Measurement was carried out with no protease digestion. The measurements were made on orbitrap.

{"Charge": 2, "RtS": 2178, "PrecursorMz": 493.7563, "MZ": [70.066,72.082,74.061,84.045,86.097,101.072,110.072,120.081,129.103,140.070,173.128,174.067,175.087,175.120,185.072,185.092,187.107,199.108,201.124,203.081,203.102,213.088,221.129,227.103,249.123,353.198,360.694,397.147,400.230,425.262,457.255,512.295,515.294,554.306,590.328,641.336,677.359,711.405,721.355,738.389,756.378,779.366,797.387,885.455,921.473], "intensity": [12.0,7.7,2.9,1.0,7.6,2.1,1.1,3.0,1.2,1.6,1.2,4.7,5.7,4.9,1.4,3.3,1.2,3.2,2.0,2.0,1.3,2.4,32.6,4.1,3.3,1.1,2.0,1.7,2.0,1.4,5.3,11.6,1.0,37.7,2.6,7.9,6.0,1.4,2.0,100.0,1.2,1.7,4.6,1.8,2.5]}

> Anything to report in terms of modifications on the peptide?
No, nothing to report.

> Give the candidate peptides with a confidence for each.
#1 TFPESHLR | near certain

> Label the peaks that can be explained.
70.066: imm(P); 74.061: a(1); 84.045: imm(E-H2O); 86.097: imm(L/I); 110.072: imm(H); 120.081: imm(F); 175.120: y(1); 199.108: internal-PE-CO; 221.129: a(2); 227.103: internal-PE; 249.123: b(2); 360.694: y(6)-H2O++; 425.262: y(3); 512.295: y(4); 641.336: y(5); 738.389: y(6); 885.455: y(7)

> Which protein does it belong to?
Gamma-interferon-inducible protein 16 (IFI16, Q16666), residues 420 to 427.

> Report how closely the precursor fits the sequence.
The theoretical m/z is 493.7563, which gives an error of -0.1 ppm.

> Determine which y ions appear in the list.
y1, y3, y4, y5, y6 and y7.

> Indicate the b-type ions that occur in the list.
b2.